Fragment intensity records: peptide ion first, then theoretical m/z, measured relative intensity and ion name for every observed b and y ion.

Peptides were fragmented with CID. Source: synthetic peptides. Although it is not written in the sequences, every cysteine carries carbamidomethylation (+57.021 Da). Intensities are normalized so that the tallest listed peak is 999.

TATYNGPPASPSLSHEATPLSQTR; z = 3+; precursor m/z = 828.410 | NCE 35
274.140 10 b3
437.203 10 b4
551.246 30 b5
608.267 30 b6
613.810 10 y11(2+)
670.352 10 y12(2+)
701.394 70 y6
713.868 10 y13(2+)
762.394 130 y14(2+)
802.373 40 b8
805.876 120 b16(2+)
841.394 30 b17(2+)
873.410 50 b9
889.955 100 y17(2+)
938.482 999 y18(2+)
940.445 10 b19(2+)
960.442 10 b10
966.992 739 y19(2+)
1002.521 20 y9
1024.014 529 y20(2+)
1105.545 130 y21(2+)
1156.069 40 y22(2+)

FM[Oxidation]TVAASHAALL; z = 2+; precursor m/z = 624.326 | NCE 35
245.186 120 y2
295.111 90 b2
396.159 70 b3
431.200 20 b8(2+)
466.718 60 b9(2+)
477.274 100 y10(2+)
495.227 120 b4
502.237 330 b10(2+)
524.319 40 y5
550.792 270 y11(2+)
558.779 999 b11(2+)
566.264 70 b5
611.351 70 y6
637.301 20 b6
682.388 80 y7
724.333 40 b7
753.425 220 y8
852.494 70 y9
861.392 40 b8
932.429 40 b9
953.541 220 y10
1003.467 420 b10
1116.551 60 b11

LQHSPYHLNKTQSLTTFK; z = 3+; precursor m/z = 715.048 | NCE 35
242.150 40 b2
294.181 10 y2
379.209 50 b3
395.229 20 y3
432.212 20 b7(2+)
466.241 60 b4
488.754 40 b8(2+)
496.277 20 y4
527.301 30 y9(2+)
545.775 40 b9(2+)
584.322 80 y10(2+)
609.361 90 y5
640.864 80 y11(2+)
660.346 80 b11(2+)
696.393 340 y6
709.394 20 y12(2+)
724.376 10 b12(2+)
726.357 20 b6
767.892 20 b13(2+)
790.925 40 y13(2+)
824.451 60 y7
839.452 240 y14(2+)
863.416 30 b7
874.958 40 b15(2+)
882.968 490 y15(2+)
925.499 120 y8
951.497 999 y16(2+)
976.500 30 b8
999.016 70 b17(2+)
1015.526 40 y17(2+)
1053.594 30 y9
1167.637 50 y10

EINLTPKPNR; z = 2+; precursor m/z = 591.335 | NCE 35
243.134 14 b2
357.177 145 b3
386.215 159 y3
470.261 333 b4
514.310 43 y4
526.814 101 y9(2+)
571.309 116 b5
611.362 999 y5
668.361 101 b6
712.410 391 y6
825.494 87 y7
939.537 101 y8
1007.552 14 b9

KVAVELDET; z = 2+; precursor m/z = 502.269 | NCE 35
228.171 20 b2
249.108 60 y2
299.208 90 b3
364.135 150 y3
378.219 30 b7(2+)
398.276 609 b4
442.740 370 b8(2+)
477.219 240 y4
527.319 330 b5
606.262 519 y5
640.403 490 b6
705.330 150 y6
755.430 300 b7
776.367 50 y7
884.472 999 b8

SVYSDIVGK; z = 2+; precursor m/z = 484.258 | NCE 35
187.108 230 b2
204.134 30 y2
303.203 70 y3
350.171 40 b3
391.208 120 y7(2+)
416.287 10 y4
437.203 20 b4
531.314 30 y5
618.346 110 y6
764.383 30 b7
781.409 999 y7

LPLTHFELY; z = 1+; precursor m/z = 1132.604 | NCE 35
562.335 90 b5
571.276 10 y4
708.335 110 y5
709.403 200 b6
809.383 180 y6
838.446 500 b7
922.467 40 y7
951.530 999 b8
1019.520 60 y8

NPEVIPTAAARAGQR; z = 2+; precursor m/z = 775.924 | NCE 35
303.178 49 y2
341.146 377 b3
360.199 49 y3
400.728 49 y8(2+)
431.236 180 y4
440.214 639 b4
451.252 49 y9(2+)
499.778 377 y10(2+)
553.298 246 b5
556.320 262 y11(2+)
560.809 49 b11(2+)
587.337 49 y5
596.328 49 b12(2+)
605.854 999 y12(2+)
624.838 49 b13(2+)
650.351 65 b6
658.374 98 y6
670.376 950 y13(2+)
688.868 115 b14(2+)
718.902 753 y14(2+)
729.411 180 y7
751.398 33 b7
800.449 65 y8
822.436 98 b8
893.473 33 b9
901.496 65 y9
964.510 115 b10
998.549 982 y10
1111.633 295 y11
1120.611 180 b11
1191.648 33 b12
1210.702 65 y12
1248.670 49 b13
1339.744 33 y13
1376.728 246 b14

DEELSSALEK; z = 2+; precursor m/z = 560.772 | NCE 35
245.077 360 b2
274.158 20 y5(2+)
276.155 50 y2
374.119 440 b3
389.239 70 y3
438.737 30 y8(2+)
460.277 120 y4
487.203 450 b4
503.259 20 y9(2+)
547.309 310 y5
574.235 110 b5
634.341 999 y6
661.268 20 b6
732.305 40 b7
747.425 579 y7
845.389 60 b8
876.467 669 y8
974.431 80 b9

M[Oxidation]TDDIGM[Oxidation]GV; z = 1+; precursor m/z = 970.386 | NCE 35
322.143 50 y3
364.117 50 b3
379.165 190 y4
479.144 420 b4
492.249 280 y5
592.228 969 b5
607.276 250 y6
649.250 240 b6
722.303 210 y7
796.285 999 b7
823.350 20 y8
853.307 440 b8

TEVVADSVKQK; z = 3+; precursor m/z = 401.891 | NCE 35
231.098 180 b2
295.187 40 y5(2+)
330.166 30 b3
388.219 50 y7(2+)
437.753 210 y8(2+)
487.287 999 y9(2+)
551.809 50 y10(2+)
775.431 20 y7